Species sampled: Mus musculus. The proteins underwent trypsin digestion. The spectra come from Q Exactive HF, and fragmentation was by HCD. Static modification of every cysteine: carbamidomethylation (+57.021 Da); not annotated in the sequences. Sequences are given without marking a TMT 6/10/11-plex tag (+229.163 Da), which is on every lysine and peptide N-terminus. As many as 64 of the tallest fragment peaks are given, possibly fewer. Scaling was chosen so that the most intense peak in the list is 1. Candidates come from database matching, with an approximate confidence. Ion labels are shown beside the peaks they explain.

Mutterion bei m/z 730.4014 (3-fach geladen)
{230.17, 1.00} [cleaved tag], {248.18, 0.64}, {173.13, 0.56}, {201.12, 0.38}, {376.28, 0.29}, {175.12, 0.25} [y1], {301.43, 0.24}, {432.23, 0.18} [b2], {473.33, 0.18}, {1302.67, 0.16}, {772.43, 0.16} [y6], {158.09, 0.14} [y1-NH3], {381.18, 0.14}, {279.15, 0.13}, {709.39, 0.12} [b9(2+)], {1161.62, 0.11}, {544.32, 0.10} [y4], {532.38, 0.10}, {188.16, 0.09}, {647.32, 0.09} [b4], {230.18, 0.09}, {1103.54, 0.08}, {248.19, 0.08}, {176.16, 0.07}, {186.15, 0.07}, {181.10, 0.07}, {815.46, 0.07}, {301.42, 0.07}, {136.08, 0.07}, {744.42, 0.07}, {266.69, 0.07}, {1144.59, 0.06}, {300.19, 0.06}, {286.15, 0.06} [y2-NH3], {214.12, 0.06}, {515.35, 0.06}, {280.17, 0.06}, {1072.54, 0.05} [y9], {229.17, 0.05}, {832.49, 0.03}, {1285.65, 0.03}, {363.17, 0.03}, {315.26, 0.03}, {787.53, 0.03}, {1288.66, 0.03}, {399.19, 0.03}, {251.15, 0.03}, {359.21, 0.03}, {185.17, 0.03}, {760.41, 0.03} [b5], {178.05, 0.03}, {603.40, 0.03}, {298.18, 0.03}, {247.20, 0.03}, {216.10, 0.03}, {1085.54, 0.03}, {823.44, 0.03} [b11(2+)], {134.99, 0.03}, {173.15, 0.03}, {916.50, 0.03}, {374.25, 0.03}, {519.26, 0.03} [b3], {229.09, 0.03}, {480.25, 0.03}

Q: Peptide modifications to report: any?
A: None to report.

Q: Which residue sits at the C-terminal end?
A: The residue is arginine (R).

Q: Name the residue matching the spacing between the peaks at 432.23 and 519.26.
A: The residue mass of serine (S) is 87.03, which matches the gap of 87.03.

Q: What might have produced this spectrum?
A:
#1 SDSQLKNADVELQQR (0.99)